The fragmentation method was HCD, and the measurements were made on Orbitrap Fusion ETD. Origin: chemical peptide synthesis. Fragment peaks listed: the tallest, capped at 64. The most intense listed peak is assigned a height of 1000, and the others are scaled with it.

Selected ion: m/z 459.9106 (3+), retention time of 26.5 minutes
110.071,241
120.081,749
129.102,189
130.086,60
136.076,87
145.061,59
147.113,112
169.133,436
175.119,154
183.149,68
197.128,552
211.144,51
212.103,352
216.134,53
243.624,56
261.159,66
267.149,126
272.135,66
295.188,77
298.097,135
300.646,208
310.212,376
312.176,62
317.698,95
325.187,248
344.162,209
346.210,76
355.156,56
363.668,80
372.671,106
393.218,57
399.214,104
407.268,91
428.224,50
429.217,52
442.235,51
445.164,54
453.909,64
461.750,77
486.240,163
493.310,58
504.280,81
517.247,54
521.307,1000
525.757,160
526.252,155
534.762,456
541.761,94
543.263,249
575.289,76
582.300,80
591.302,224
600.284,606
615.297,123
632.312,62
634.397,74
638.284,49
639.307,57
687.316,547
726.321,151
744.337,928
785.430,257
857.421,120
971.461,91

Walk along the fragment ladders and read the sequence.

Charge 3+ and m/z 459.9106 put the neutral mass of the precursor at 1376.710 Da.

y series, C-terminal end first, starting from the mass of water plus a proton (19.018):
y1 175.119: +156.101 = R
y2 312.176: +137.057 = H
y3 399.214: +87.038 = S
y4 486.240: +87.026 = S
y5 543.263: +57.023 = G
y6 600.284: +57.021 = G
y7 687.316: +87.032 = S
y8 744.337: +57.021 = G
y9 857.421: +113.084 = L/I
y10 971.461: +114.040 = N
From the last y ion up to MH+: 406.26 = residues not identified by this step

b series, read from the N-terminus, beginning at a proton (1.007):
b2 197.128: +196.121 = possibly P + V (order not shown)
b3 310.212: +113.084 = L/I
b4 407.268: +97.056 = P
b5 521.307: +114.039 = N
b6 634.397: +113.090 = L/I

These steps get as far as [196.121 Da]LPNLGSGGSSHR, leaving the gaps open. L = Leu or Ile.

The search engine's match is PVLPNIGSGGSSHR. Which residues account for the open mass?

PV accounts for the 196.121 gap (calc. 196.121).
Calculated mass 1376.716 Da; observed 1376.710 Da.

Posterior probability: 99%
Fragment assignments:
| m/z | ion |
|---|---|
| 110.07 | Imm-H |
| 145.06 | internal-GS |
| 169.13 | a2 |
| 175.12 | y1 |
| 183.15 | internal-LP-CO |
| 197.13 | b2 |
| 211.14 | internal-LP |
| 212.10 | internal-PN |
| 243.62 | y4^2+ |
| 272.14 | y5^2+ |
| 300.65 | y6^2+ |
| 310.21 | b3 |
| 312.18 | y2 |
| 325.19 | internal-LPN |
| 344.16 | y7^2+ |
| 363.67 | y8-H2O^2+ |
| 372.67 | y8^2+ |
| 399.21 | y3 |
| 407.27 | b4 |
| 429.22 | y9^2+ |
| 453.91 | p-H2O^3+ |
| 486.24 | y4 |
| 493.31 | a5 |
| 504.28 | b5-NH3 |
| 521.31 | b5 |
| 525.76 | y11-H2O^2+ |
| 526.25 | y11-H2O^2+ isotope |
| 534.76 | y11^2+ |
| 543.26 | y5 |
| 582.30 | y12-H2O^2+ |
| 591.30 | y12^2+ |
| 600.28 | y6 |
| 634.40 | b6 |
| 687.32 | y7 |
| 726.32 | y8-H2O |
| 744.34 | y8 |
| 857.42 | y9 |
| 971.46 | y10 |